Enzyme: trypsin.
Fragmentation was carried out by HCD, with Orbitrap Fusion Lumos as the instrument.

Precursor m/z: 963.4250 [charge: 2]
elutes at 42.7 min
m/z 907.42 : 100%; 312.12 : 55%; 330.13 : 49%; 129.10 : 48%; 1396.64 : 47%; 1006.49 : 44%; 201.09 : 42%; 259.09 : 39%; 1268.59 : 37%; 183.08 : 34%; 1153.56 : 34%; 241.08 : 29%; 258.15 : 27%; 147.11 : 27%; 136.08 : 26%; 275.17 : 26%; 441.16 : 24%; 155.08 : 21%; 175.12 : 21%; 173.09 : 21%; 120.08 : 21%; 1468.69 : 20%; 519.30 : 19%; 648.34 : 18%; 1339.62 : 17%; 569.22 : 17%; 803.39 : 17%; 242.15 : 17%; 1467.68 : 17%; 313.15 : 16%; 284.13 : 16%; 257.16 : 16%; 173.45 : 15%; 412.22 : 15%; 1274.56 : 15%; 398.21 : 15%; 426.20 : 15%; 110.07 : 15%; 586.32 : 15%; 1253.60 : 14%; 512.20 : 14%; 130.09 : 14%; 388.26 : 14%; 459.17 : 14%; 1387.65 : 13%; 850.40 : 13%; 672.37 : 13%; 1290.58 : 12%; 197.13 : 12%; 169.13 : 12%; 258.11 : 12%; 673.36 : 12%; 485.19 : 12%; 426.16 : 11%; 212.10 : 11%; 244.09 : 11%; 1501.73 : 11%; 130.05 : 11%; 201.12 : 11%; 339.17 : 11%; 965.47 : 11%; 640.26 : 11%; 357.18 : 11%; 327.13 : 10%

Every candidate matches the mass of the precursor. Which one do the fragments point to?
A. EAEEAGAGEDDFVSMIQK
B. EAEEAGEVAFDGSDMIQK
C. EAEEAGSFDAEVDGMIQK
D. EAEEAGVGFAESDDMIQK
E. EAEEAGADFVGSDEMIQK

Answer: E

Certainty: 99%
Fragment ions:
147.11: y1
275.17: y2
388.26: y3
519.30: y4
648.34: y5
850.40: y7
907.42: y8
1006.49: y9
1153.56: y10
1268.59: y11
1339.62: y12
1396.64: y13
1467.68: y14
201.09: b2
330.13: b3
459.17: b4
129.10: y1-H2O
130.09: y1-NH3
257.16: y2-H2O
258.15: y2-NH3
183.08: b2-H2O
312.12: b3-H2O
441.16: b4-H2O
512.20: b5-H2O
569.22: b6-H2O
640.26: b7-H2O
173.09: a2
241.08: EE-H2O internal
242.15: IQ internal
244.09: GAD internal
258.11: EAG internal
259.09: EE internal
120.08: imm(F)
1468.69: y14 isotope